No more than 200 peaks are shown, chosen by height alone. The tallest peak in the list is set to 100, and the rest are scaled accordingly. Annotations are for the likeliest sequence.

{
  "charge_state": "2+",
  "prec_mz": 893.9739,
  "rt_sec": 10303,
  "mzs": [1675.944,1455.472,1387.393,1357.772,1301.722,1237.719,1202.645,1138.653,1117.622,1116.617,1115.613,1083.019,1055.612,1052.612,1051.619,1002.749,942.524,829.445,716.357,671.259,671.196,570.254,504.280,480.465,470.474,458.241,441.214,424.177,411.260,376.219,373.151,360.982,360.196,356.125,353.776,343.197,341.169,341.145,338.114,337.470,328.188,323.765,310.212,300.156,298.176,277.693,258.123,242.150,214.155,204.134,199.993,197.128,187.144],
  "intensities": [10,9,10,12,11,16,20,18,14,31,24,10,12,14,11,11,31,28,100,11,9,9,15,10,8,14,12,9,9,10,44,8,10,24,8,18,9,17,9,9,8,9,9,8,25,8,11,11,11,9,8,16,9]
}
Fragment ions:
b2	258.123
int. ADI	300.156
int. DIV	328.188
int. PDQ	341.145
int. IVM(+15.99)	360.196
b3	373.151
y3	376.219
y4	504.280
int. PDQTQ	570.254
y6	716.357
y7	829.445
y8	942.524
y9	1055.612
y10-CH4SO	1138.653
y10	1202.645
y11-CH4SO	1237.719
y11	1301.722
Sequence: WADIVM(+15.99)ILLPDQTQK (99%)
Elemental formula: C81H131N19O24S
Backbone bonds with an ion: 10 of 14
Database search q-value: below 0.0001
From protein: Ketol-acid reductoisomerase (NADP(+)) (ilvC, Q8KER7)
Residues: 72-86
Precursor neutral mass: 1785.933 Da
Residues the ladder does not order: W1-A2, P10-D11, T13-K15

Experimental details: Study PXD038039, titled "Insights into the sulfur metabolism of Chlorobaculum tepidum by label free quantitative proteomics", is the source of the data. Sample origin: Chlorobaculum tepidum TLS. Recorded for this sample: material: whole cell lysate; time: 20 hours post incubation. Proteins were proteolysed with trypsin. Fragmentation = HCD.